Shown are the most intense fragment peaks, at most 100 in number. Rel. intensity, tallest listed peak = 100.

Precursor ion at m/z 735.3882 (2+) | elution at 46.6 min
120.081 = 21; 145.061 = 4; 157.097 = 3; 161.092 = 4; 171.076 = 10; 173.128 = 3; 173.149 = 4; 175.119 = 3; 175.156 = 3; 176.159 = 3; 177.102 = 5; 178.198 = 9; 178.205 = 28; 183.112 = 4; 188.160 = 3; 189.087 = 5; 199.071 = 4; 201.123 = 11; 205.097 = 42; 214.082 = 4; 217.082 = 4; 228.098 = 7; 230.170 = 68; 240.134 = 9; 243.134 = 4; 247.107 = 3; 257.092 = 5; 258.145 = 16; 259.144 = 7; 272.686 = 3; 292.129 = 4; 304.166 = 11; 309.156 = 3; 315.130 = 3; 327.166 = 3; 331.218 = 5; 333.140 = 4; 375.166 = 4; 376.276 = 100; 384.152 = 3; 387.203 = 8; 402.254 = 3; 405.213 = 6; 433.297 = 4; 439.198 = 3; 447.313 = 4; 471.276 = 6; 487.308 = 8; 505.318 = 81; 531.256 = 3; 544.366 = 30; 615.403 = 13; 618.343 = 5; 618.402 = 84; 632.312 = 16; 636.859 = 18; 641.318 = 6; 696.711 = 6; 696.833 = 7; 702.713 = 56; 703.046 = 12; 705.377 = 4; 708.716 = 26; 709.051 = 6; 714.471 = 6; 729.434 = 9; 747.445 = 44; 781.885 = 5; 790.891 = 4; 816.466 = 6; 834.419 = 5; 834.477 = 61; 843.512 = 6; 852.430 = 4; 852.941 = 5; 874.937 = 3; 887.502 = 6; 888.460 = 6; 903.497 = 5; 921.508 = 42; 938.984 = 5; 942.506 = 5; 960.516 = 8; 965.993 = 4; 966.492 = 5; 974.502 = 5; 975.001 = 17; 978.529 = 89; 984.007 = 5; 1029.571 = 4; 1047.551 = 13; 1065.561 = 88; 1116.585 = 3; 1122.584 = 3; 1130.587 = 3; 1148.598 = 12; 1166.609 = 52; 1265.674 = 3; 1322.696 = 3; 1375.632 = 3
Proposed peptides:
- FGVTSGSSELEK[TMT6plex] [0.99]
PTMs: a TMT 6/10/11-plex tag on K12
Formula: C61[13C]4H105N14[15N]O23
Precursor error: +0.4 ppm
Matched intensity: 68%
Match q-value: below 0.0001
Source protein: COMM domain-containing protein 7 (Commd7, Q8BG94)
Residues: 141-152
Protein's organism: Mus musculus
Order not fixed by the main ion series: none
Labelled peaks:
- y_1, 376.28
- y_2, 505.32
- y_3, 618.40
- y_4, 747.45
- y_5, 834.48
- y_6, 921.51
- y_7, 978.53
- y_8, 1065.56
- y_9, 1166.61
- y_10, 1265.67
- y_11, 1322.70
- b_2, 205.10
- b_3, 304.17
- b_4, 405.21
- y_2-H2O, 487.31
- y_4-H2O, 729.43
- y_5-H2O, 816.47
- y_6-H2O, 903.50
- y_7-H2O, 960.52
- y_8-H2O, 1047.55
- y_9-H2O, 1148.60
- b_4-H2O, 387.20
- b_6-H2O, 531.26
- a_2, 177.10
- internal-SG, 145.06
- internal-GV, 157.10
- internal-TS-CO, 161.09
- internal-TS-H2O, 171.08
- internal-VT-CO, 173.13
- internal-VT-H2O, 183.11
- internal-TS, 189.09
- internal-SE-H2O, 199.07
- internal-VT, 201.12
- internal-SE, 217.08
- internal-GVT-H2O, 240.13
- internal-EL, 243.13
- internal-GVT, 258.15
- internal-TSGS, 333.14
- Imm-F, 120.08
- intact tag, 230.17

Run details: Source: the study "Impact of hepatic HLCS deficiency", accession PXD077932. The sample was sourced from Mus musculus. Experimental condition: run type: fraction series; material: liver; genotype: Hlcs floxed; time: 24 h fasted; tmt mix: eGFP-injected control and iCre-injected Hlcs liver knockout; fraction: 22. The proteins had been digested by trypsin. MS2 spectra: HCD, acquired on Orbitrap Fusion Lumos.